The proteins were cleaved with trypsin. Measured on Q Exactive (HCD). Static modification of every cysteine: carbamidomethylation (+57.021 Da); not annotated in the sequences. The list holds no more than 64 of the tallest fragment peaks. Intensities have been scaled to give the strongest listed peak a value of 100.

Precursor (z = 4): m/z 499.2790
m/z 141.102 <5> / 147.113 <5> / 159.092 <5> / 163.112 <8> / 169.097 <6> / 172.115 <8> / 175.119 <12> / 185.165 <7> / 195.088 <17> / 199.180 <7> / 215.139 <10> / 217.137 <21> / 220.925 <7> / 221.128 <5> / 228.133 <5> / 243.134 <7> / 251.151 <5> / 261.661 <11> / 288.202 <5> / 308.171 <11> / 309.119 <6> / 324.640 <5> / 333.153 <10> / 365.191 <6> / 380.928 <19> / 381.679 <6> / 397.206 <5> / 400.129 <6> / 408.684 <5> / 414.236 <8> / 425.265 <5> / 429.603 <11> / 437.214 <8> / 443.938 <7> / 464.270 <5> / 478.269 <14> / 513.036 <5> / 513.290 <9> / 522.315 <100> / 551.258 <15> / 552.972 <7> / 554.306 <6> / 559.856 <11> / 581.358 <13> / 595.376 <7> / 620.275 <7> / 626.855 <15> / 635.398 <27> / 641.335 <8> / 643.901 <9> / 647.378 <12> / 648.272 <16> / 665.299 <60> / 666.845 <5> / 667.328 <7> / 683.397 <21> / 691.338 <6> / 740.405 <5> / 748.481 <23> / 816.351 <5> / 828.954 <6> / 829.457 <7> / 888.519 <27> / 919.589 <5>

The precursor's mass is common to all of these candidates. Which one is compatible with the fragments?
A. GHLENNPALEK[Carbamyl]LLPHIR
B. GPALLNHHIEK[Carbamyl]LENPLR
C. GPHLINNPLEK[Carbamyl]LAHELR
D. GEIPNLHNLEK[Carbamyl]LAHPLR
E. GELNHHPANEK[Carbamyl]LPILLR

Choice A, GHLENNPALEK[Carbamyl]LLPHIR.

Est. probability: 90%
Interpreted peaks:
y1: 175.119
y2: 288.202
y3: 425.265
y4: 522.315
y4++: 261.661
y5: 635.398
y6: 748.481
y7: 919.589
y9++: 581.358
y11+++: 443.938
b2: 195.088
b3: 308.171
b4: 437.214
b5: 551.258
b6: 665.299
b6++: 333.153
b7++: 381.679
b6-NH3: 648.272
b6-NH3++: 324.640
b8-NH3++: 408.684
internal-PA-CO: 141.102
internal-PA: 169.097
internal-LE-CO: 215.139
internal-LE: 243.134
internal-HL: 251.151
internal-LEK[Carbamyl]: 414.236